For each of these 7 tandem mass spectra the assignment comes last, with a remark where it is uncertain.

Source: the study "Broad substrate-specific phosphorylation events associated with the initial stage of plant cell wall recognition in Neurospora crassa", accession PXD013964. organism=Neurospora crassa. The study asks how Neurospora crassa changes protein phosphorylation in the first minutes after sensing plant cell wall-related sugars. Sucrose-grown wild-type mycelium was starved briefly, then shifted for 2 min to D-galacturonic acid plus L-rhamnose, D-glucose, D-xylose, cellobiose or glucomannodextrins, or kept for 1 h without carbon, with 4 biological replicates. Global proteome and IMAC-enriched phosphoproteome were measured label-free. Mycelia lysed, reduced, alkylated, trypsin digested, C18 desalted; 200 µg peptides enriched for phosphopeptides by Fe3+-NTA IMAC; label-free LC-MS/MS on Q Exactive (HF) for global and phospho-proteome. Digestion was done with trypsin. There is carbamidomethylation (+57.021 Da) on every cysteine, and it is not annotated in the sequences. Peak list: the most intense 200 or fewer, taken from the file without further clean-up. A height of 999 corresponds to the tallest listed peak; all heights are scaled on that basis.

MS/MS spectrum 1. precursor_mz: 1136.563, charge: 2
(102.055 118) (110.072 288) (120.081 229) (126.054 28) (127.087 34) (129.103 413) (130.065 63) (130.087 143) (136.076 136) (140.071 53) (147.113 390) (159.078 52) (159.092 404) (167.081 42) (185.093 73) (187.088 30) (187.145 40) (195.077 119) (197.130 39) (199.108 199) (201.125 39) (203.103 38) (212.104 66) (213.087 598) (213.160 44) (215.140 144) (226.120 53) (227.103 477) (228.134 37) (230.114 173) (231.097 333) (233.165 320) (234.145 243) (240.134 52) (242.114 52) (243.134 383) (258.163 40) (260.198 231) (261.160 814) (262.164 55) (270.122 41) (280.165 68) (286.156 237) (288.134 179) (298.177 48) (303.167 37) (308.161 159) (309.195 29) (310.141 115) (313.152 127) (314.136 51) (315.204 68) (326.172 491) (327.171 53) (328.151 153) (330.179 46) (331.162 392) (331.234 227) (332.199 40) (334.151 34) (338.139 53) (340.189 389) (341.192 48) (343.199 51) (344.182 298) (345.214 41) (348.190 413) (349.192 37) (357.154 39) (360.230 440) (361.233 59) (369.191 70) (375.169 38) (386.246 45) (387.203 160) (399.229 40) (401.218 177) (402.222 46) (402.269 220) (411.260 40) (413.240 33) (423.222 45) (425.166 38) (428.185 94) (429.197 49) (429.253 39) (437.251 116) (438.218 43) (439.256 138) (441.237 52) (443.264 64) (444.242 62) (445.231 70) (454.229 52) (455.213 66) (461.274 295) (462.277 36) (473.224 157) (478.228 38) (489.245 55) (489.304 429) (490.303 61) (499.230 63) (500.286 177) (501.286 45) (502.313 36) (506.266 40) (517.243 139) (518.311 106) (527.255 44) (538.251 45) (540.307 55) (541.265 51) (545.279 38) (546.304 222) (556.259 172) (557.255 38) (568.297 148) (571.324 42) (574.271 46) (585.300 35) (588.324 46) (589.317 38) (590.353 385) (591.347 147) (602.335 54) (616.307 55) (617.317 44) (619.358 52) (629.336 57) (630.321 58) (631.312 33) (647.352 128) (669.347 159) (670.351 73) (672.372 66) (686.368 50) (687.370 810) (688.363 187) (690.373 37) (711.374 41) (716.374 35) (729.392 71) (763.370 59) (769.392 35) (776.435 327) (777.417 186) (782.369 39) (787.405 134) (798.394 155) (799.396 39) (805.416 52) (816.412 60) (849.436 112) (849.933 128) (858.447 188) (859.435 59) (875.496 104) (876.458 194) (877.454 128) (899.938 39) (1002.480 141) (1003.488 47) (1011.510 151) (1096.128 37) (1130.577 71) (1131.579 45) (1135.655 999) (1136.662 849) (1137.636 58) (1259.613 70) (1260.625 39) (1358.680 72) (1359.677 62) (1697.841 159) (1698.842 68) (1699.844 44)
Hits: unknown
Precursor neutral mass: 2271.111 Da

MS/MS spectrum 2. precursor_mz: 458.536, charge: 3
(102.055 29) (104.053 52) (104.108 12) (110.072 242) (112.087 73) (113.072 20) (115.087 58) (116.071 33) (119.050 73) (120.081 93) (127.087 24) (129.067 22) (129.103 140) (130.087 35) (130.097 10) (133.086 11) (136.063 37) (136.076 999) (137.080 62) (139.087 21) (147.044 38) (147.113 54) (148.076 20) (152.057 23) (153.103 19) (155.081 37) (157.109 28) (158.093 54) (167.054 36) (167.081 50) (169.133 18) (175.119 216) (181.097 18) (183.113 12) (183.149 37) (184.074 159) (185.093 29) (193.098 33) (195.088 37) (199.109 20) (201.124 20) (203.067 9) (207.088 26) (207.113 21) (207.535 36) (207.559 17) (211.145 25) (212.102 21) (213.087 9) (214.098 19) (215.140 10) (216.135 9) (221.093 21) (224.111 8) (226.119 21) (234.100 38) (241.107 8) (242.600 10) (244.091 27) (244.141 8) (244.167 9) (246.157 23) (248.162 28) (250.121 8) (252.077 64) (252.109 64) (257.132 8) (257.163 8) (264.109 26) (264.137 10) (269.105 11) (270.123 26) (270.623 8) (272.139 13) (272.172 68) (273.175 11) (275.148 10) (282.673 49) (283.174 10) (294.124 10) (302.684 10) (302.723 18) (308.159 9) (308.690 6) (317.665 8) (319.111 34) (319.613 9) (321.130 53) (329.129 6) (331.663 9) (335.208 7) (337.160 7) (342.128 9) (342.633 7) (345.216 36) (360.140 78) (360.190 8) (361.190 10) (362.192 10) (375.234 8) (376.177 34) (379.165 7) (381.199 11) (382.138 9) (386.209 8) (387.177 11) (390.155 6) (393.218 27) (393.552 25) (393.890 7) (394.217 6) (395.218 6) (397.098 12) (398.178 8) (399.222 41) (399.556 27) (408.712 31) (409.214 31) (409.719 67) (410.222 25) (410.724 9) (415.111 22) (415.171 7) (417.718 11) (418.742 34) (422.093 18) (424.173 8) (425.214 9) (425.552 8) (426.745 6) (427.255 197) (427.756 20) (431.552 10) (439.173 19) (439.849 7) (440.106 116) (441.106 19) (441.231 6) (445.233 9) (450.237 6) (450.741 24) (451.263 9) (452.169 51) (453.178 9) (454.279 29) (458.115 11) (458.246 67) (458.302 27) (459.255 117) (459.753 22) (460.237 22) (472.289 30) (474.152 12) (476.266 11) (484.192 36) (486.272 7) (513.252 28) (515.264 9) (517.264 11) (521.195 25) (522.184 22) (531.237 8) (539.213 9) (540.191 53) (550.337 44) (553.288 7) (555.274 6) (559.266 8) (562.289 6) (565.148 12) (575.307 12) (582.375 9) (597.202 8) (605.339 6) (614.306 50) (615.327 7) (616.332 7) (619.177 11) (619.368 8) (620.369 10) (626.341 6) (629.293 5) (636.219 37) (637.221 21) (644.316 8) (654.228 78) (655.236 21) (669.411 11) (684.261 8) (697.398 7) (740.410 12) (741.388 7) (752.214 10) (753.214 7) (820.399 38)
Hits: no peptide assigned
Precursor neutral mass: 1372.586 Da

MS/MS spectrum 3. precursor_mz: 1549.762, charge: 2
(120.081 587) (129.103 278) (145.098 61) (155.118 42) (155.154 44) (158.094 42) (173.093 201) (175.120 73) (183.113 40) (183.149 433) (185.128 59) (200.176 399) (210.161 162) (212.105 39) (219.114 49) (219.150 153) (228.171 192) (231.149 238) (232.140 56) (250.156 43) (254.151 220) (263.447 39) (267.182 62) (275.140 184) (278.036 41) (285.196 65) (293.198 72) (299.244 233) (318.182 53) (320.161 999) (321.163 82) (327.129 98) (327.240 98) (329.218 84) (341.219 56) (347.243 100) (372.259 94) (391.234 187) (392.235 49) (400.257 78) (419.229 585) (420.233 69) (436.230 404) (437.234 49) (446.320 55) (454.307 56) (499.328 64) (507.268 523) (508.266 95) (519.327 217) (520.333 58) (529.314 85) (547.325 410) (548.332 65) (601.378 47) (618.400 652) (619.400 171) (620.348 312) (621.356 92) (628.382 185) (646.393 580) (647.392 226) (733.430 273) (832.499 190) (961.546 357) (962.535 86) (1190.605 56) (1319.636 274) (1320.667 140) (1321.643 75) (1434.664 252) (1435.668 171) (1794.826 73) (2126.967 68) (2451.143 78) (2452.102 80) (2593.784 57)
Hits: unknown
Precursor neutral mass: 3097.509 Da

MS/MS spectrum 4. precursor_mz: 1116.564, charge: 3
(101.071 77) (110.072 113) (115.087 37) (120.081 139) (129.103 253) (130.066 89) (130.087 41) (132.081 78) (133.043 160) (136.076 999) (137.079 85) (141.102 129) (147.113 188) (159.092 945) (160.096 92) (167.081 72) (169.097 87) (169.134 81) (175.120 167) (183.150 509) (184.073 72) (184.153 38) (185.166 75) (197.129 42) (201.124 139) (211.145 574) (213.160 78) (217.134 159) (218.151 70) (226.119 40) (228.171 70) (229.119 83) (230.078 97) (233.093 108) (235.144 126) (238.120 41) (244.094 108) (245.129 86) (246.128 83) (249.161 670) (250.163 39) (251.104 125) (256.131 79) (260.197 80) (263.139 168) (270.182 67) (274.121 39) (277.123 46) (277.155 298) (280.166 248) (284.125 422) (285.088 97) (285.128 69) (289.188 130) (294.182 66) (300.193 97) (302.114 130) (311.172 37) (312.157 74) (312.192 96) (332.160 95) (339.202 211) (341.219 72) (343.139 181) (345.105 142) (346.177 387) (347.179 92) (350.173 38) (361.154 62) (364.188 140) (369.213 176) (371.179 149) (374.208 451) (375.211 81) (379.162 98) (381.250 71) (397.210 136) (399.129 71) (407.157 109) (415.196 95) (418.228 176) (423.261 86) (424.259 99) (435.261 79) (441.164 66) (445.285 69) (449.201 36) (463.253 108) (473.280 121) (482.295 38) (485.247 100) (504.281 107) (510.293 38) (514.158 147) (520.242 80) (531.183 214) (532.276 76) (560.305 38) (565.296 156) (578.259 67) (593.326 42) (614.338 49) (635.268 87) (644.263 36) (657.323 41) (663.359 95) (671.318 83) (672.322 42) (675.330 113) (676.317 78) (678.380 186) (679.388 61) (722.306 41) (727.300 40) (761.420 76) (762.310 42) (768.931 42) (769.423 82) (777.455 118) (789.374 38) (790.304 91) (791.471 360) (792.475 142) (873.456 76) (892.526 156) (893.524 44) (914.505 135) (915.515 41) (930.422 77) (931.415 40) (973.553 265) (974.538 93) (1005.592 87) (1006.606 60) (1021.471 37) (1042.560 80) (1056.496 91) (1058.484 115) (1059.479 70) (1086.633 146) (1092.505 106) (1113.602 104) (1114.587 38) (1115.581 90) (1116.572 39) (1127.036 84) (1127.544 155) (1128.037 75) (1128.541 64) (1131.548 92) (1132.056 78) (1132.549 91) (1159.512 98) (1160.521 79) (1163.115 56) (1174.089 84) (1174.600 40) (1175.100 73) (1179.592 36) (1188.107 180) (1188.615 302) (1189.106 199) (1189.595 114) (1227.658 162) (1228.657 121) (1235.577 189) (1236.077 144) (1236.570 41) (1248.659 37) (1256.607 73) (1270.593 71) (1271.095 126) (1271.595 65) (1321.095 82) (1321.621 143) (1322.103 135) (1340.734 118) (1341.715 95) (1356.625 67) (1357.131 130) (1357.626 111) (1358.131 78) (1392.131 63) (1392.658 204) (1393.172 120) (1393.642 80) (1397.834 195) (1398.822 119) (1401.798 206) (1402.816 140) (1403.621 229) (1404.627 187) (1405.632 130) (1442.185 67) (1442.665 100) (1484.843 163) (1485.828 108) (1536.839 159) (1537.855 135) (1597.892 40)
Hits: no reliable match
Precursor neutral mass: 3346.670 Da

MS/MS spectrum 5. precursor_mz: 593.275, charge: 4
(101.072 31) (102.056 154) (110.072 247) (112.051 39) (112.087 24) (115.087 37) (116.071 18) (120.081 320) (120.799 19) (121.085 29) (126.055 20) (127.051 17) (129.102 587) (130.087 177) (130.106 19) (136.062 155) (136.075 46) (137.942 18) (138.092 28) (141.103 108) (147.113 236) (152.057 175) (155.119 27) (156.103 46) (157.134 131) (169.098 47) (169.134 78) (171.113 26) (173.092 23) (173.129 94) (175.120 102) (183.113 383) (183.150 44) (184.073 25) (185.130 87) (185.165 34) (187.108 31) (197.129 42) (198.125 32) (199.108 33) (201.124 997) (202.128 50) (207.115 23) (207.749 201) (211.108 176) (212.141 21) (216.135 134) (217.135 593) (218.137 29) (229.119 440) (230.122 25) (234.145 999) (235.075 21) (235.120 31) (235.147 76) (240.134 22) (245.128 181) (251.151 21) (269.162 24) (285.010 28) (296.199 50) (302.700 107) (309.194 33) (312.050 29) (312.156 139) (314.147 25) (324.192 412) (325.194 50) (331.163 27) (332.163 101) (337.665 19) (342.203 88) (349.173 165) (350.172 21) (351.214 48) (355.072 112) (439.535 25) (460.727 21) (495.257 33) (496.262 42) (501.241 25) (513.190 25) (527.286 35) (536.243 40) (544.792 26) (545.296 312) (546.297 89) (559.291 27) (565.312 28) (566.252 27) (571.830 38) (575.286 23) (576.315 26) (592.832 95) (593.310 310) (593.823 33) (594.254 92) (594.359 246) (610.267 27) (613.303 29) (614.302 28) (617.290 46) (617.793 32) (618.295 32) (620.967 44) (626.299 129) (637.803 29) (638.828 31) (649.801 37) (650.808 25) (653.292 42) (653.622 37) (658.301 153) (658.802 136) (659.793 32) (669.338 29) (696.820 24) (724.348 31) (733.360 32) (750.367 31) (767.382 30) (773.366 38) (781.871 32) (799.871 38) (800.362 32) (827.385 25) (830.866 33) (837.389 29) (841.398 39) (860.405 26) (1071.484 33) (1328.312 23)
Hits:
- EVLAPFSM[+15.9949]SHTNGRTT[+79.9663]PVDSK: uncertain, 55%
- EVLAPFSM[+15.9949]SHTNGRT[+79.9663]TPVDSK: outside chance, 10%
- EVLAPFSM[+15.9949]SHT[+79.9663]NGRTTPVDSK: outside chance, 10%
- EVLAPFS[+79.9663]M[+15.9949]SHTNGRTTPVDSK: outside chance, 5%
These differ only in where the modification sits.
Source protein: Phosphatidylethanolamine N-methyltransferase (chol-1, Q7SAJ6)
Precursor neutral mass: 2369.071 Da
Assigned peaks under the best match: 234.145 y2, 201.124 a2, 217.135 PF-CO internal, 129.102 y1-H2O, 229.119 b2, 324.192 b3-H2O, 120.081 imm. F, 545.296 y5, 110.072 imm. H, 147.113 y1, 245.128 PF internal, 130.087 y1-NH3, 211.108 b2-H2O, 349.173 y3, 102.056 a1, 312.156 PVD internal, 216.135 y2-H2O, 157.134 LA-CO internal, 141.103 AP-CO internal, 332.163 PFS internal, 546.297 y5 iso1, 342.203 b3, 185.130 LA internal, 169.134 PV-CO internal, 235.147 y2 iso1, 325.194 b3-H2O iso1, 202.128 a2 iso1, 169.098 AP internal, 197.129 PV internal, 653.292 y17^3, 653.622 y17^3 iso1, 527.286 y5-H2O, 1071.484 y19^2, 218.137 PF-CO internal iso1, 121.085 imm. F iso1, 331.163 y3-H2O, 230.122 b2 iso1, 112.087 imm. R-NH3, 696.820 y12^2, 235.075 SM[+15.9949] internal, 130.106 y1-H2O iso1

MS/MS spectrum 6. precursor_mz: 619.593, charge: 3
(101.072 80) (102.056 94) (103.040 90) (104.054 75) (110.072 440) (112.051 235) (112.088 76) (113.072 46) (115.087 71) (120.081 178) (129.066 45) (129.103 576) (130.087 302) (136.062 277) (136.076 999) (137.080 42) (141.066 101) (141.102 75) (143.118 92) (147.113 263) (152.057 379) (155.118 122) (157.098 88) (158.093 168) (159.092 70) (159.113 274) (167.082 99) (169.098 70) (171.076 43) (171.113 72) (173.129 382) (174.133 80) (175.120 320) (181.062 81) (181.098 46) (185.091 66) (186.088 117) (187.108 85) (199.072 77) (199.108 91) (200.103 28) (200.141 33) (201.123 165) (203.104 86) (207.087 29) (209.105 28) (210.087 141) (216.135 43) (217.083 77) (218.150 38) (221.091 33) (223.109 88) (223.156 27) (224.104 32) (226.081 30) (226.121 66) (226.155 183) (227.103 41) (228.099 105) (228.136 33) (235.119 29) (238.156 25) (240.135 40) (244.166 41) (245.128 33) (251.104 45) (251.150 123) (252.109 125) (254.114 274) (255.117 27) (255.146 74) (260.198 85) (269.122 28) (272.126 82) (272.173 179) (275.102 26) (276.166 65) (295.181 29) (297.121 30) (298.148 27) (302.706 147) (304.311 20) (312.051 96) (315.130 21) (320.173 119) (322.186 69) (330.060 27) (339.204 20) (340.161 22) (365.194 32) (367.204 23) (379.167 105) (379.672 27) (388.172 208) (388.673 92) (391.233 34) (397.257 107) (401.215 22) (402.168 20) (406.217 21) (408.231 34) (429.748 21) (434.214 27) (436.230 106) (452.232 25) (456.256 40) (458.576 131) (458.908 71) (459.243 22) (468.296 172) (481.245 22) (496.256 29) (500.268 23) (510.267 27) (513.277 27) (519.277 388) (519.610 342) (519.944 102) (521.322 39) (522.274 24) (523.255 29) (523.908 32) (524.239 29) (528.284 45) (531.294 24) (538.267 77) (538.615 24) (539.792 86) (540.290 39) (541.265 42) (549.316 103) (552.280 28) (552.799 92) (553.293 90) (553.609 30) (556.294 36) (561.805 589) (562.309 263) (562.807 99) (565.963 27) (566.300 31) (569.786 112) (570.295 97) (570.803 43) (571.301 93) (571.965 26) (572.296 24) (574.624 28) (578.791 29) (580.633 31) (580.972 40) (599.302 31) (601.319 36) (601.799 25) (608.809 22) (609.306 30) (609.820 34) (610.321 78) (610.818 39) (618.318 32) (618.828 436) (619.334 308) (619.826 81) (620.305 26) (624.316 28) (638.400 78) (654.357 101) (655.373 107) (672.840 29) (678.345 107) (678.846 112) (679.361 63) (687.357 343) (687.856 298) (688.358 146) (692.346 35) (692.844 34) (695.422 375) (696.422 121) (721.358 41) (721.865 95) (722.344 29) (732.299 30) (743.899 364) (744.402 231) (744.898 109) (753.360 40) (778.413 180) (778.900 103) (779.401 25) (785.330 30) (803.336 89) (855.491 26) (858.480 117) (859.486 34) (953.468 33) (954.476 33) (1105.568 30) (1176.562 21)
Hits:
- SGTS[+79.9663]YGAGS[+79.9663]AYGGIAHLK: outside chance, 30%
- S[+79.9663]GTS[+79.9663]YGAGSAYGGIAHLK: outside chance, 10%
- SGT[+79.9663]SYGAGS[+79.9663]AYGGIAHLK: outside chance, 10%
- SGTSY[+79.9663]GAGS[+79.9663]AYGGIAHLK: outside chance, 10%
These differ only in where the modification sits.
Precursor neutral mass: 1855.757 Da
Assigned peaks under the best match: 136.076 imm. Y, 129.103 y1-H2O, 110.072 imm. H, 695.422 y7, 130.087 y1-NH3, 147.113 y1, 468.296 y4, 696.422 y7 iso1, 858.480 y8, 186.088 GAG internal, 397.257 y3, 228.099 b3-H2O, 260.198 y2, 638.400 y6, 322.186 IAH internal, 528.284 y11-H3PO4^2, 137.080 imm. Y iso1, 859.486 y8 iso1, 228.136 GGI internal, 315.130 b4-H3PO4, 429.748 y8^2

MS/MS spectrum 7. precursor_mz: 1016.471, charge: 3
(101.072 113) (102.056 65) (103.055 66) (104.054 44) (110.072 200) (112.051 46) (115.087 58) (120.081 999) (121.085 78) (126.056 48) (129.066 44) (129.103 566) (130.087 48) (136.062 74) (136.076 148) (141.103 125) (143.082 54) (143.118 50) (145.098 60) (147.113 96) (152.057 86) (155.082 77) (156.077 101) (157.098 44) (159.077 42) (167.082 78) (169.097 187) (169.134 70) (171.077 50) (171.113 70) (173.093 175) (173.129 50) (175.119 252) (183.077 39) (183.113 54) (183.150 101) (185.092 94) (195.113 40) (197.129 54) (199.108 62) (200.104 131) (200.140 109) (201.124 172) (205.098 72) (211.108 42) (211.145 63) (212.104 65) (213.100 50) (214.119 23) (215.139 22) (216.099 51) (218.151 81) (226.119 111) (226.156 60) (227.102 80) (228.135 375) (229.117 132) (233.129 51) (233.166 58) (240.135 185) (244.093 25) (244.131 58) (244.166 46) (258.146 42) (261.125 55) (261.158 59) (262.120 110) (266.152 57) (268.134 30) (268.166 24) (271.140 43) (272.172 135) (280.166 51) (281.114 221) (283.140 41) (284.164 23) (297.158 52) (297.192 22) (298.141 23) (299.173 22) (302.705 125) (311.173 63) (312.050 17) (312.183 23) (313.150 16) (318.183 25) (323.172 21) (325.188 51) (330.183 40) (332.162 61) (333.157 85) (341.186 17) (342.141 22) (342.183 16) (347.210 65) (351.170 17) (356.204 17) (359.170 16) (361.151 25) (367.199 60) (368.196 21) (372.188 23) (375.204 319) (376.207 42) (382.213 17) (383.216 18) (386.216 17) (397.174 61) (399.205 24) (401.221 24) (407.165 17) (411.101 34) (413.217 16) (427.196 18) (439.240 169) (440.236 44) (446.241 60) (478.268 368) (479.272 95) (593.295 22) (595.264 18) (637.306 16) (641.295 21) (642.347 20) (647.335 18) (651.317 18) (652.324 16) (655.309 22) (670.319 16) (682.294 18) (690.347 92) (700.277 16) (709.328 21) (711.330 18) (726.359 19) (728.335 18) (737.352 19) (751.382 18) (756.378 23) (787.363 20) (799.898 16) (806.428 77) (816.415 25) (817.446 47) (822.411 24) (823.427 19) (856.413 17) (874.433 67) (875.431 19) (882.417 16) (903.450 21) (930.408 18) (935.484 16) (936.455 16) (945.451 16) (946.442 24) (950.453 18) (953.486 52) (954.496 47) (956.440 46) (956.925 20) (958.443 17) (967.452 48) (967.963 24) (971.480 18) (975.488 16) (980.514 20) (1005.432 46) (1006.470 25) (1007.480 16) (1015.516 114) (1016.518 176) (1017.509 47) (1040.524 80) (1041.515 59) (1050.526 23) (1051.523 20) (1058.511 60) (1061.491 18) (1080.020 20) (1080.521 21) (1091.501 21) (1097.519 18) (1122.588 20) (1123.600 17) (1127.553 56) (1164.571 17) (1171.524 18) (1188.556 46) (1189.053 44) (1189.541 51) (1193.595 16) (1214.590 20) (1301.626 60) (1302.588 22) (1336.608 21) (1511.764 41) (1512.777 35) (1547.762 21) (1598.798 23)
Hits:
- INFAKPPSASNTPGHDGAFPS[+79.9663]PSPDPYAK: uncertain, 45%
- INFAKPPSASNT[+79.9663]PGHDGAFPSPSPDPYAK: outside chance, 25%
- INFAKPPS[+79.9663]ASNTPGHDGAFPSPSPDPYAK: outside chance, 10%
- INFAKPPSAS[+79.9663]NTPGHDGAFPSPSPDPYAK: outside chance, 5%
These differ only in where the modification sits.
Source protein: RNA binding protein Jsn1 (NCU06199, Q7SBC4)
Precursor neutral mass: 3046.391 Da
Assigned peaks under the best match: 120.081 imm. F, 129.103 y1-H2O, 228.135 b2, 478.268 y4, 375.204 b3, 110.072 imm. H, 201.124 y2-NH3, 136.076 imm. Y, 200.140 a2, 147.113 y1, 479.272 y4 iso1, 690.347 y6, 333.157 NFA internal, 218.151 y2, 121.085 imm. F iso1, 874.433 y8, 347.210 a3, 332.162 PYA internal, 397.174 PSPD internal, 446.241 b4, 130.087 y1-NH3, 1188.556 y24-H3PO4^2, 1189.053 y24-H3PO4^2 iso1, 376.207 b3 iso1, 211.108 b2-NH3, 244.093 DGA internal, 593.295 y5, 297.192 AKP internal, 1091.501 y22-H3PO4^2, 875.431 y8 iso1, 751.382 b15-H2O^2, 313.150 NTP internal